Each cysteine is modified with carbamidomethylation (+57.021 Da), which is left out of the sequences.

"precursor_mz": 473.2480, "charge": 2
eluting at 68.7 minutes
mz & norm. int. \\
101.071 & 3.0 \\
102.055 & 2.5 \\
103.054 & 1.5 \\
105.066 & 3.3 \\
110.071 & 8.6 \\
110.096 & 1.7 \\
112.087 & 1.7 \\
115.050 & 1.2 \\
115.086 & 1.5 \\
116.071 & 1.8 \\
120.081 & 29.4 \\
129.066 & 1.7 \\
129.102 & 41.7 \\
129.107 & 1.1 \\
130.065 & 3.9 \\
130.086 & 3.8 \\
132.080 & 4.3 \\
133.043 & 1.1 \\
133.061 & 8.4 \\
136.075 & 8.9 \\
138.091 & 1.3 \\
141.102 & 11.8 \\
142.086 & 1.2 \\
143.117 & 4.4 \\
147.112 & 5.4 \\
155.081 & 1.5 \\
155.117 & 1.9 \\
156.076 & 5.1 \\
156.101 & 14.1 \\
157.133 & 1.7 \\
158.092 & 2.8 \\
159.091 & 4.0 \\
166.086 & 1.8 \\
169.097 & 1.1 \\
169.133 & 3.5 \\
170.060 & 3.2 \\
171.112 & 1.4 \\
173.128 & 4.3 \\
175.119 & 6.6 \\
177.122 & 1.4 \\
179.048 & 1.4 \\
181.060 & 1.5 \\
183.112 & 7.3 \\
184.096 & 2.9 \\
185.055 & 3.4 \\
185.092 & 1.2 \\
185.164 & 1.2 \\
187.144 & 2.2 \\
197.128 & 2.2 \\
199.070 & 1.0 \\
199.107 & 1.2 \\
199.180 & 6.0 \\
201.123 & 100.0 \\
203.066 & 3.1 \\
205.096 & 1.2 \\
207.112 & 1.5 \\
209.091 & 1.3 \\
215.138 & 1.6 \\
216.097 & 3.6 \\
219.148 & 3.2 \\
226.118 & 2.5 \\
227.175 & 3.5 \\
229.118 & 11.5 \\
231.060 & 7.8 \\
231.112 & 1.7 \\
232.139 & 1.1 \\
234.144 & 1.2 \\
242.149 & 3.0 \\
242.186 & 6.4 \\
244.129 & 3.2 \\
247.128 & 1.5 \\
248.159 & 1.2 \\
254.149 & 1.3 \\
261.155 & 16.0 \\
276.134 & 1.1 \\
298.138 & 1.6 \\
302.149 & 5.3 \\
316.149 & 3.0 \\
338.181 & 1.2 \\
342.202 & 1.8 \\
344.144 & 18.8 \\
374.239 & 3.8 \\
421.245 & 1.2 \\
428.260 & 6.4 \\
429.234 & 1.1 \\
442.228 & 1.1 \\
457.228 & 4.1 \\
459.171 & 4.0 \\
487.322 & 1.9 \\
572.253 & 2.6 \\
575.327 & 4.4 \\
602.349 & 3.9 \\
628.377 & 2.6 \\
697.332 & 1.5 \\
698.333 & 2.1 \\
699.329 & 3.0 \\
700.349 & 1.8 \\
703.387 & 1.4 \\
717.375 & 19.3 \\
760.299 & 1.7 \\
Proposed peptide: DIDDLLKN 99%
Elemental formula: C40H68N10O16
Calculated monoisotopic mass: 944.4815 Da
Matched intensity: 40%
Backbone bonds with an ion: 6 of 7
Protein's organism: Brugia malayi
Interpreted peaks:
201.123  a2
717.375  y6
344.144  b3
261.155  y2
229.118  b2
133.061  y1
457.228  int IDDL
459.171  b4
602.349  y5
374.239  y3
244.129  y2-NH3
316.149  a3
572.253  b5
487.322  y4
700.349  y6-NH3
342.202  int DLL
115.050  y1-H2O

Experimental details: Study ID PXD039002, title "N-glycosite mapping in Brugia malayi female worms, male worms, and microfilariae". Sample organism: Brugia malayi. Sample details: material: microfilariae; time: microfilariae; treatment: PNGase F deglycosylation in 18O water; extract: total tryptic peptides (no enrichment). The protein sample was treated with trypsin for digestion. Spectra from Q Exactive, fragmentation method HCD.